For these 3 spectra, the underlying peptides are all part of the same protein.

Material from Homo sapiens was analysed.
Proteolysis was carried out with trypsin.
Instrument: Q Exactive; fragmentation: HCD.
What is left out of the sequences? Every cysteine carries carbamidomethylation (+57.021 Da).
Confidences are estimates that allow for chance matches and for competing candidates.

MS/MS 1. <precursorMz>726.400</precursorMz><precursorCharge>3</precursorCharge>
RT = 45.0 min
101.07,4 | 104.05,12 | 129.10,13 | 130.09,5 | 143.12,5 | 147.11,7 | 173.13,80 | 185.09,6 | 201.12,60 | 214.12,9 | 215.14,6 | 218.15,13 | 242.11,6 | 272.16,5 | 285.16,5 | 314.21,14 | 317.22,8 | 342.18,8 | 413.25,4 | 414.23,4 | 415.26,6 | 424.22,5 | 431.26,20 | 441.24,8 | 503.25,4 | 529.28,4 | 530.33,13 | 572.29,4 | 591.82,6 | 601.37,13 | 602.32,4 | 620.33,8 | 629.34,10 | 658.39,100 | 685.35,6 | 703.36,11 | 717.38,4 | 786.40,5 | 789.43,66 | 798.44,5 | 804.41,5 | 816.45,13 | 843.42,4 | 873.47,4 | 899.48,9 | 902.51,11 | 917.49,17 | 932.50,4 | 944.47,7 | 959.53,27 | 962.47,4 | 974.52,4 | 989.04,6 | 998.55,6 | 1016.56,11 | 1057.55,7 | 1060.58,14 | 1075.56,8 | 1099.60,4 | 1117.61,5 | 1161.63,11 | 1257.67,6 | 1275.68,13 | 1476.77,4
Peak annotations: 147.11 (y1+); 218.15 (y2+); 317.22 (y3+); 431.26 (y4+); 530.33 (y5+); 601.37 (y6+); 658.39 (y7+); 789.43 (y8+); 902.51 (y9+); 959.53 (y10+); 1060.58 (y11+); 1161.63 (y12+); 1476.77 (y15+); 932.50 (y19++); 989.04 (y20++); 201.12 (b2+); 314.21 (b3+); 415.26 (b4+); 816.45 (b8+); 917.49 (b9+); 1016.56 (b10+); 1117.61 (b11+); 1275.68 (b13+); 129.10 (y1-H2O+); 130.09 (y1-NH3+); 413.25 (y4-H2O+); 414.23 (y4-NH3+); 798.44 (b8-H2O+); 899.48 (b9-H2O+); 998.55 (b10-H2O+); 1099.60 (b11-H2O+); 1257.67 (b13-H2O+); 629.34 (b13-H2O++); 173.13 (a2+); 214.12 (VN internal); 215.14 (LT internal); 272.16 (LTG internal); 285.16 (AVN internal); 342.18 (GAVN internal); 104.05 (imm(M))
Top hit: TVLTGTKDTVTTGLMGAVNVAK
Reliability: secure, 99%

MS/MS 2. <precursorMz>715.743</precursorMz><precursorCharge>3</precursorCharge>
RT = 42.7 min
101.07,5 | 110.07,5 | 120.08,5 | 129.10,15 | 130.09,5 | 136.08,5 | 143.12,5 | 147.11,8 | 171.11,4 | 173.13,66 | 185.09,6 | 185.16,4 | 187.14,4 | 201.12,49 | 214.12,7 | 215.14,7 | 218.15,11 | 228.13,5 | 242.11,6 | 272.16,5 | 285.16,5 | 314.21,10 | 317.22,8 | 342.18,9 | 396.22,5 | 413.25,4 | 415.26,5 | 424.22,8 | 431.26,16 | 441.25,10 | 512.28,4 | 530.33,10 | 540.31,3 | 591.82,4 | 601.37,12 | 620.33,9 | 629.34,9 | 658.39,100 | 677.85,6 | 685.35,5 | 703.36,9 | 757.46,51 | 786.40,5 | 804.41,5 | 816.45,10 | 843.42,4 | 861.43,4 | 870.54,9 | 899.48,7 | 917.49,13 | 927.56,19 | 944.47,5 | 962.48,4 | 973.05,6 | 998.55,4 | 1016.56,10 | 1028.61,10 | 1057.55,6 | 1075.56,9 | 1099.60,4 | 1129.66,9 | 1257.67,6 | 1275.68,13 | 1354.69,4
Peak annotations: 147.11 (y1+); 218.15 (y2+); 317.22 (y3+); 431.26 (y4+); 530.33 (y5+); 601.37 (y6+); 658.39 (y7+); 757.46 (y8+); 870.54 (y9+); 927.56 (y10+); 1028.61 (y11+); 1129.66 (y12+); 973.05 (y20++); 201.12 (b2+); 314.21 (b3+); 415.26 (b4+); 816.45 (b8+); 917.49 (b9+); 1016.56 (b10+); 1275.68 (b13+); 129.10 (y1-H2O+); 130.09 (y1-NH3+); 413.25 (y4-H2O+); 899.48 (b9-H2O+); 998.55 (b10-H2O+); 1099.60 (b11-H2O+); 1257.67 (b13-H2O+); 629.34 (b13-H2O++); 173.13 (a2+); 143.12 (GL-CO internal); 171.11 (GL internal); 187.14 (LT-CO internal); 214.12 (VN internal); 215.14 (LT internal); 228.13 (VGA internal); 272.16 (LTG internal); 285.16 (AVN internal); 342.18 (GAVN internal)
Top hit: TVLTGTKDTVTTGLVGAVNVAK
Reliability: secure, 99%

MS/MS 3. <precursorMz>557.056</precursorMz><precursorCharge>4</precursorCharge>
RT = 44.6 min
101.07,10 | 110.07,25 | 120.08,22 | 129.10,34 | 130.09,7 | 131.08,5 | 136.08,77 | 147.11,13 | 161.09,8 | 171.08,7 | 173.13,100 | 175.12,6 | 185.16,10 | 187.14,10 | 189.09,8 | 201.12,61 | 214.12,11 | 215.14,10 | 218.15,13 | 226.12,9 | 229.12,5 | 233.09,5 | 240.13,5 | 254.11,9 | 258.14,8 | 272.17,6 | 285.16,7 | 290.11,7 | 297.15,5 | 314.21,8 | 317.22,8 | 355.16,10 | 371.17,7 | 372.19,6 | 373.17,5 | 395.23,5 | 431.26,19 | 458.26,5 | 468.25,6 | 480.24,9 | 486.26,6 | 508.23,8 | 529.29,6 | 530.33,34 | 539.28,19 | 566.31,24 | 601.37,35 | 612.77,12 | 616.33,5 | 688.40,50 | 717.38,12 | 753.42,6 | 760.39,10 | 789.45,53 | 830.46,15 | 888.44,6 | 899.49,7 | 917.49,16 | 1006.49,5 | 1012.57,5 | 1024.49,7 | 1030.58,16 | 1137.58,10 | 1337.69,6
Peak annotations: 147.11 (y1+); 218.15 (y2+); 317.22 (y3+); 431.26 (y4+); 530.33 (y5+); 601.37 (y6+); 688.40 (y7+); 789.45 (y8+); 395.23 (y8++); 201.12 (b2+); 314.21 (b3+); 917.49 (b9+); 1030.58 (b10+); 1337.69 (b13+); 129.10 (y1-H2O+); 130.09 (y1-NH3+); 899.49 (b9-H2O+); 1012.57 (b10-H2O+); 173.13 (a2+); 161.09 (TS-CO internal); 171.08 (TS-H2O internal); 187.14 (LT-CO internal); 189.09 (TS internal); 214.12 (VN internal); 215.14 (LT internal); 240.13 (GVT-H2O internal); 258.14 (GVT internal); 285.16 (AVN internal); 372.19 (SAVN internal); 458.26 (KDTI internal); 136.08 (imm(Y))
Top hit: TVLTGTKDTIYSGVTSAVNVAK
Reliability: secure, 99%

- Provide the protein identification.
  Perilipin-4 (PLIN4, Q96Q06).

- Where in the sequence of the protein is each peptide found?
  TVLTGTKDTVTTGLVGAVNVAK (592-613), TVLTGTKDTIYSGVTSAVNVAK (625-646), TVLTGTKDTVTTGLMGAVNVAK (691-712).

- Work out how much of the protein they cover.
  The sequence coverage is 66 of 1371 residues, equal to 5%.